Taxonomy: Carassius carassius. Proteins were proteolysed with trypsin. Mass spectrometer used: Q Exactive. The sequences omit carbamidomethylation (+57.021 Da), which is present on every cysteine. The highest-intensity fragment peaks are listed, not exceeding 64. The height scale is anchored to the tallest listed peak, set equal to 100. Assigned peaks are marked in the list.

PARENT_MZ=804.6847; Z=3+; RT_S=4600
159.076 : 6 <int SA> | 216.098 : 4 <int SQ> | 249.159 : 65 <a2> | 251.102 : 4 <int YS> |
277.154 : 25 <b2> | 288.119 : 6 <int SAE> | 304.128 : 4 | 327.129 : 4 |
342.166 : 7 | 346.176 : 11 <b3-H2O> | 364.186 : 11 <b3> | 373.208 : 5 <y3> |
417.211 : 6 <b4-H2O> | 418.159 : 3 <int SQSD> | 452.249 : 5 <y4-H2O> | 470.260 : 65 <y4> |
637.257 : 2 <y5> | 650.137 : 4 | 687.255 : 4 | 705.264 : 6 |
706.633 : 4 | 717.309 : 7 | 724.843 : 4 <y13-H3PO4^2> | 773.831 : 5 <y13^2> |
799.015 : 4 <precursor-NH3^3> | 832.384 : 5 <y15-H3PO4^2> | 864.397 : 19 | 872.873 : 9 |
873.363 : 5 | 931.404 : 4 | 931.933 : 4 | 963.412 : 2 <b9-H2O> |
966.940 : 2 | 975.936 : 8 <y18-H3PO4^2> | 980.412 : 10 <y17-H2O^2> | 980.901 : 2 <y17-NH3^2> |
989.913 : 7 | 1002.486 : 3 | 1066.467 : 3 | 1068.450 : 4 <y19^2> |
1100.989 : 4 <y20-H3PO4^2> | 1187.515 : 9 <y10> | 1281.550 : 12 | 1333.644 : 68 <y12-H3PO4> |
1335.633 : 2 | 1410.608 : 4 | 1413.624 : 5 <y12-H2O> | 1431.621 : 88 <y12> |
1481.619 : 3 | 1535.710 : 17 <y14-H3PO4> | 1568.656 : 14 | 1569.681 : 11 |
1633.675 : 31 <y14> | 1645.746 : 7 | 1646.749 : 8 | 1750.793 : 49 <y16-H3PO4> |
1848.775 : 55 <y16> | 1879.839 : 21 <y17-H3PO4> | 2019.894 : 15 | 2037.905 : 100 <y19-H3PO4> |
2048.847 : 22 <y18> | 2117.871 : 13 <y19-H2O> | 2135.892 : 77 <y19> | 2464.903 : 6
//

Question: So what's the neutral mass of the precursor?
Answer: From (m/z − 1.00728) × 3 we get 2411.032 Da.

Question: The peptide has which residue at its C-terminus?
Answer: The residue is lysine (K).

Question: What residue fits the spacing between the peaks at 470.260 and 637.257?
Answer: Observed 166.997, residue mass 166.998, matched to serine (S) with phosphorylation.

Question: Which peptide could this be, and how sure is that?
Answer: LYSAESQSDPFSSGRYS(+79.97)PPEK
Conf.: 0.98